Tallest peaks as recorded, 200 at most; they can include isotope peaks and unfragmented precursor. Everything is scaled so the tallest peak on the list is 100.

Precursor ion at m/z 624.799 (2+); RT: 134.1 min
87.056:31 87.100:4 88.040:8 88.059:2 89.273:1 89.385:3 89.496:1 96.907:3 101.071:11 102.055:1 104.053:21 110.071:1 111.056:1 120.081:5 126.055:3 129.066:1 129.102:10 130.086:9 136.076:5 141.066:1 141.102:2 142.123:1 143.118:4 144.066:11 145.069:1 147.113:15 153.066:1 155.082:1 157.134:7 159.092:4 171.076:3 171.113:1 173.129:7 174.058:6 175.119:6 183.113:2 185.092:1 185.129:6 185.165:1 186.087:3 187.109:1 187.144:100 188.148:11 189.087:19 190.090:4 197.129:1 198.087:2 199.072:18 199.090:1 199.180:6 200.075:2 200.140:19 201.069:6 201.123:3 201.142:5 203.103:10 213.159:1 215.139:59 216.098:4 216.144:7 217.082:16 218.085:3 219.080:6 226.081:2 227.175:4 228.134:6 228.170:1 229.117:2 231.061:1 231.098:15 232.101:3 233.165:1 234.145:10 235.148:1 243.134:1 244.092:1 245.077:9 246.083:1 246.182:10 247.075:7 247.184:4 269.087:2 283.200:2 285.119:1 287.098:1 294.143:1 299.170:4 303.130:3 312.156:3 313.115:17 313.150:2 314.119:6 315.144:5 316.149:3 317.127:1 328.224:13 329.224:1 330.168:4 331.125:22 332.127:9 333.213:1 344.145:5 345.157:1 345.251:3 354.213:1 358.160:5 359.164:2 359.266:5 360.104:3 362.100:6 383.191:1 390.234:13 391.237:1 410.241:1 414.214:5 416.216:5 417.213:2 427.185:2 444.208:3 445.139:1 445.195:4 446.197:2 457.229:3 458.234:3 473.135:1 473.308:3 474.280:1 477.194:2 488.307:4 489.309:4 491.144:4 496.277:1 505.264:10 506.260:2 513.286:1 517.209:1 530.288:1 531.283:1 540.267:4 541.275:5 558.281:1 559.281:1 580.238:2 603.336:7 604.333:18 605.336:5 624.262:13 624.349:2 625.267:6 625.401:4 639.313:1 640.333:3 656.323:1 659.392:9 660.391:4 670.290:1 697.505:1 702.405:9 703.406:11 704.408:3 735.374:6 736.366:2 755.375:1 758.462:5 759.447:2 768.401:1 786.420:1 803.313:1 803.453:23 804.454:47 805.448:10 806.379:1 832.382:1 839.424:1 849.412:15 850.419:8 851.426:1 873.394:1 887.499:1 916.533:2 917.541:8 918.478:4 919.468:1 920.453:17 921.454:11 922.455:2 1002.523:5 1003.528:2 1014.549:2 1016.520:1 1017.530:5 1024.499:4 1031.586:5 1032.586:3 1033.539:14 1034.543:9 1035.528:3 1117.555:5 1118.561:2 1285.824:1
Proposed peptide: MDDEVWQVVK [90%]
Modified residues: none | Explained intensity: 15% | Cleavages seen: 9 of 9 | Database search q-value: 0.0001 | Observed mass: 1247.583 Da | Order not shown by the fragments: none
Fragment ions: 88.040 imm(D), 101.071 imm(Q), 102.055 imm(E), 104.053 imm(M), 129.102 y1-H2O, 130.086 y1-NH3, 147.113 y1, 159.092 imm(W), 219.080 a2, 228.170 y2-H2O, 246.182 y2, 247.075 b2, 247.184 y2 M+1, 328.224 y3-NH3, 329.224 y3-NH3 M+1, 345.251 y3, 362.100 b3, 473.135 b4-H2O, 473.308 y4, 491.144 b4, 559.281 y9²⁺, 659.392 y5, 660.391 y5 M+1, 758.462 y6, 887.499 y7, 1002.523 y8, 1003.528 y8 M+1, 1117.555 y9, 1118.561 y9 M+1
Likely co-fragmented peptide: TLLANMVDGVSK/2 at m/z 624.33, with 215.139 b2, 234.145 y2, 333.213 y3, 390.234 y4, 505.264 y5, 604.333 y6, 735.374 y7, 849.412 y8, 920.453 y9, 1033.539 y10

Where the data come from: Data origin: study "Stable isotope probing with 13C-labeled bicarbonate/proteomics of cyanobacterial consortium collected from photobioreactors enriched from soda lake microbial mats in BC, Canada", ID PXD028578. Sample conditions: organism: cyanobacterial consortium (Candidatus Phormidium alkaliphilum with heterotrophic bacteria); material: cell pellet; treatment: 13C-bicarbonate (2% 13C); setting: stirred photobioreactor, 16:8 h light:dark. Protein digestion was performed with trypsin. The peptide ions were fragmented by HCD; the mass spectrometer was Q Exactive.